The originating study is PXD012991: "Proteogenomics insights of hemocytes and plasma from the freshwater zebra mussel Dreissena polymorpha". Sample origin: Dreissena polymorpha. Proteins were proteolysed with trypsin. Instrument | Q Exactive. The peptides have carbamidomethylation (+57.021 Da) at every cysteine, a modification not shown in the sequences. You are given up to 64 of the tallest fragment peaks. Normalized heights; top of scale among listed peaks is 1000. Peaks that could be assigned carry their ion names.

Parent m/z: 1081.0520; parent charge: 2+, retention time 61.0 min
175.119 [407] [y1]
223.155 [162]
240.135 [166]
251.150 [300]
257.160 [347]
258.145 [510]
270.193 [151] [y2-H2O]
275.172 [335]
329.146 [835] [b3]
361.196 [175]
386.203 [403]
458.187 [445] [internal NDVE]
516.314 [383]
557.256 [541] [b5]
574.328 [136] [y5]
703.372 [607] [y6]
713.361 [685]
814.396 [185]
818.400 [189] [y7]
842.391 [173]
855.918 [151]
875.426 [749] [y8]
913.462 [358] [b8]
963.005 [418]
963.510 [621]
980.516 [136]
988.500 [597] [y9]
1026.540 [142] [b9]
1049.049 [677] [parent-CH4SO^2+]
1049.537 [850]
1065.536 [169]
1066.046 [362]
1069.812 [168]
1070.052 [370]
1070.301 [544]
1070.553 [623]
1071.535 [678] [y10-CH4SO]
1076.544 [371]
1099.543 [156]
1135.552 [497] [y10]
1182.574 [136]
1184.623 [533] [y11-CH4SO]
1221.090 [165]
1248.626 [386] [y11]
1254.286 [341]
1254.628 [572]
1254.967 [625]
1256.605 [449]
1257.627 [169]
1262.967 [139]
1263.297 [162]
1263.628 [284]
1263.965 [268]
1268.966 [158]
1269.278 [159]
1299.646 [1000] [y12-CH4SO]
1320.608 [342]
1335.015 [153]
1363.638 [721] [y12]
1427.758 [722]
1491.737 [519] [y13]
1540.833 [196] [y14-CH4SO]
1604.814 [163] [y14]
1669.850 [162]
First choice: VNDVEIKDIM[+15.9949]IGDEASQLR, 90%
Elemental formula: C90H153N25O34S
Monoisotopic mass: 2160.0732 Da
Error: +7.5 ppm
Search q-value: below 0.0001
Protein's organism: Dreissena polymorpha
Observed mass: 2160.089 Da
Order not shown by the fragments: V1-D3, V4-E5, A15-L18